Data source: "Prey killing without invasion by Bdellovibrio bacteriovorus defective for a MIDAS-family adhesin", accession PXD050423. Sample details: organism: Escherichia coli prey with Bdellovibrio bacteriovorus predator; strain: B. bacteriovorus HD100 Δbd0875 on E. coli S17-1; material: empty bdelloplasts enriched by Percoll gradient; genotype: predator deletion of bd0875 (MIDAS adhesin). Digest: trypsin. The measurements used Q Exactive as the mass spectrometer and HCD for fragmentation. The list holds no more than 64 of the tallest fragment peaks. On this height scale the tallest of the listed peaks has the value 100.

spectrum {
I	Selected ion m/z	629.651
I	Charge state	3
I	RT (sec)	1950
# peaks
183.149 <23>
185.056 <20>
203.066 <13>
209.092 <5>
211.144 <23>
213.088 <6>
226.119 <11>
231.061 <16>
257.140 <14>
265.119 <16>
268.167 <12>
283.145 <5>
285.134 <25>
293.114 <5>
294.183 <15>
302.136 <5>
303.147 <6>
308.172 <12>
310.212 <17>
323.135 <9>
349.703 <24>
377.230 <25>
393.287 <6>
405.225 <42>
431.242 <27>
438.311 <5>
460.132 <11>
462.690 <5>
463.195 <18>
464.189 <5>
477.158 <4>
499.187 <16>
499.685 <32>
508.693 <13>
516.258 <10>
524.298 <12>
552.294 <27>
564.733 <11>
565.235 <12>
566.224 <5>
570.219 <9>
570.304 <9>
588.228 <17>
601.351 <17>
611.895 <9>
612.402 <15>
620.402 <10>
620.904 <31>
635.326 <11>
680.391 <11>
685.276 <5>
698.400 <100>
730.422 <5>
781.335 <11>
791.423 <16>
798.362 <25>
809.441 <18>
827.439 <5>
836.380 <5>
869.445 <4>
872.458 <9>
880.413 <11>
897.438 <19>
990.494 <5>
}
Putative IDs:
1. DDDNKPLVYEPGLHFK (confidence 99%)
Modified residues: none
Formula: C86H127N21O27
Theoretical neutral mass: 1885.9210 Da
Intensity explained: 60%
Fragment annotation: y2 = 294.18 | y3 = 431.24 | y5 = 601.35 | y6 = 698.40 | y6++ = 349.70 | y7 = 827.44 | y8 = 990.49 | b2 = 231.06 | b4 = 460.13 | b5 = 588.23 | b6 = 685.28 | b7 = 798.36 | b8 = 897.44 | y7-H2O = 809.44 | y7-H2O++ = 405.23 | b5-H2O = 570.22 | b7-NH3 = 781.34 | b8-NH3 = 880.41 | a2 = 203.07 | int. PL-CO = 183.15 | int. PL = 211.14 | int. HF-CO = 257.14 | int. YE-CO = 265.12 | int. PGL = 268.17 | int. HF = 285.13 | int. YE = 293.11 | int. GLH = 308.17 | int. PLV = 310.21 | int. KPLV = 438.31 | int. PGLHF = 552.29